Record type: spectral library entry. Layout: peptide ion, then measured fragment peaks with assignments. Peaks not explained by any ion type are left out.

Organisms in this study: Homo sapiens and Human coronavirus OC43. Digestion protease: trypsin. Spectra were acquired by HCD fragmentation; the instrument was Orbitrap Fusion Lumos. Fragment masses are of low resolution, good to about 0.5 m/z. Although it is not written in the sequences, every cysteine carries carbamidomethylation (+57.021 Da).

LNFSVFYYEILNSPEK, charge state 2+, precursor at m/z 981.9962
[200.21:118] a(2);[211.12:155] b(2)-NH3;[228.17:999] b(2);[373.25:327] y(3);[375.19:329] b(3);
[376.23:98] b(3) iso1;[444.18:280] b(4)-H2O;[460.21:305] y(4);[462.25:196] b(4);[543.22:174] b(5)-H2O;
[561.22:103] b(5);[574.26:402] y(5);[575.28:158] y(5) iso1;[687.26:369] y(6);[800.38:216] y(7);
[929.42:331] y(8);[1092.46:482] y(9);[1255.50:435] y(10);[1402.67:575] y(11);[1501.75:133] y(12);
[1588.78:114] y(13)
Posterior probability: 99%